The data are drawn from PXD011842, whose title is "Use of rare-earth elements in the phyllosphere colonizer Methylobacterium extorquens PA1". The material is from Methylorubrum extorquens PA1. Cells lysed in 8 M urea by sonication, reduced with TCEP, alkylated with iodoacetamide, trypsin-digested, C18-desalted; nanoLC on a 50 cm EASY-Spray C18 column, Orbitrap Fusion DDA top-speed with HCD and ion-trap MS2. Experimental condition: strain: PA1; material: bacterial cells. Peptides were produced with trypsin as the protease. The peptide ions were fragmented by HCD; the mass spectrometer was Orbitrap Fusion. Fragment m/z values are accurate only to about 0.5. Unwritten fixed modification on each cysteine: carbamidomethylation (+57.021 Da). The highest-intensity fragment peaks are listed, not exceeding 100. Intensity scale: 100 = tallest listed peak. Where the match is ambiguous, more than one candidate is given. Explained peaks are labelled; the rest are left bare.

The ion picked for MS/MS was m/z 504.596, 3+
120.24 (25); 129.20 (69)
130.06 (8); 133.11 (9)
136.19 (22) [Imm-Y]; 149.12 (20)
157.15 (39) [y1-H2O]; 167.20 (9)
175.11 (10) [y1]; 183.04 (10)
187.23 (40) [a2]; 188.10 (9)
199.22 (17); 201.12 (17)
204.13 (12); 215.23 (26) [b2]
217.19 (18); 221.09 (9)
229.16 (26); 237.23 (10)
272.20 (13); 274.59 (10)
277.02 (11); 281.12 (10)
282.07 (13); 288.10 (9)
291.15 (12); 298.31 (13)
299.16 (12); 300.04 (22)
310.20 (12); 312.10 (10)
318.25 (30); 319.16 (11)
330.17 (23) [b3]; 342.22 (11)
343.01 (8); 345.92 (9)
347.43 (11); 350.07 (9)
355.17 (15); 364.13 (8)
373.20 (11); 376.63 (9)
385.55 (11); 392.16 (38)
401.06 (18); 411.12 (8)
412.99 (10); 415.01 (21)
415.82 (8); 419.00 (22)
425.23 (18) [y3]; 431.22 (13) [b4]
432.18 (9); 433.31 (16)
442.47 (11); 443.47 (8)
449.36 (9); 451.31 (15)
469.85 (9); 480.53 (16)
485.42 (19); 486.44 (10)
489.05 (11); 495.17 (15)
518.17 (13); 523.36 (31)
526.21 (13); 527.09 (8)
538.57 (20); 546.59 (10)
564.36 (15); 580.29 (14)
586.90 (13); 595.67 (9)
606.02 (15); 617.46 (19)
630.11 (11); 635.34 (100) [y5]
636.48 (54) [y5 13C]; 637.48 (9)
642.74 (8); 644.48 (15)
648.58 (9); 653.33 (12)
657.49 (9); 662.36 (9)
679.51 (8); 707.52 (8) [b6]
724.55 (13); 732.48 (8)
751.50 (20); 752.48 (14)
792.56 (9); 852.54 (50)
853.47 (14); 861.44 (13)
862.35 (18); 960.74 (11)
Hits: {"DVDTIYAVPLSYR": 0.99}
Elemental formula: C69H106N16O22; Theoretical neutral mass: 1510.7668 Da; Source protein: CTP synthase (pyrG, B7KUU9); Protein positions: 239-251; Neutral mass: 1510.766 Da; Residues the ladder does not order: D1-V2, I5-Y6, A7-V8, P9-L10, S11-Y12